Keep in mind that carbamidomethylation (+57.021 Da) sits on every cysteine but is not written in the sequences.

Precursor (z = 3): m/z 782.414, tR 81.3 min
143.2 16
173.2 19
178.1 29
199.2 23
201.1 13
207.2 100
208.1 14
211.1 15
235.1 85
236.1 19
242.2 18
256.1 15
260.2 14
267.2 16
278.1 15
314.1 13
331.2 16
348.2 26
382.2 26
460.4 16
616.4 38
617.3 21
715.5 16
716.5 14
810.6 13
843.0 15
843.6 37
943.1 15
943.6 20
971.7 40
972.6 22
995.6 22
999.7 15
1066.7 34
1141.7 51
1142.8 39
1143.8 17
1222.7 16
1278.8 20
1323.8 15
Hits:
1) SFLLSIYNEHGIQQVGVEVGR 99%
Calculated monoisotopic mass: 2344.2175 Da
Intensity explained: 54%
Bond coverage: 12 of 20
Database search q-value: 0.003
Observed mass: 2344.220 Da
Order not fixed by the main ion series: S1-F2, S5-I6, Y7-E9, G11-I12, G16-V17, V19-R21
Labelled peaks: 207.2 [a2]; 235.1 [b2]; 331.2 [y3]; 348.2 [b3]; 460.4 [y4]; 616.4 [y6]; 715.5 [y7]; 843.0 [y15^2]; 843.6 [y8]; 943.1 [y17^2]; 971.7 [y9]; 972.6 [y9 iso1]; 1141.7 [y11]; 1142.8 [y11 iso1]; 1278.8 [y12]

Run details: Digestion of the proteins employed trypsin. Fragmentation used: HCD. The fragment scans are low resolution (about ±0.5 m/z).